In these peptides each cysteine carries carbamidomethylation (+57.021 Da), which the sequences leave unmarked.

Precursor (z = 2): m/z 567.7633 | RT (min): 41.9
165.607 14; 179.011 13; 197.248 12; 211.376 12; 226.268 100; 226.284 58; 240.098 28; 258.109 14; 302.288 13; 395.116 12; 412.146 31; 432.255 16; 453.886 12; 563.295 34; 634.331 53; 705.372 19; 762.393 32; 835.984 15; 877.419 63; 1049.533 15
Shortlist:
  EQDGAAMSLGR (almost certain)
Calculated mass: 1133.5135 Da
Precursor error: -1.3 ppm
Explained intensity: 51%
Measured neutral mass: 1133.512 Da
Fragment assignments:
b2-H2O	240.098
b2	258.109
b4-H2O	412.146
y4	432.255
y5	563.295
y6	634.331
y7	705.372
y8	762.393
y9	877.419

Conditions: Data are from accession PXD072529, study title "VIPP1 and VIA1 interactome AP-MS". Organisms in this study: Synechocystis sp. PCC 6803 and Chlamydomonas reinhardtii. Sample details: extract: co-immunoprecipitation eluate, in-gel trypsin digest. Protease: trypsin. MS/MS fragmentation: HCD.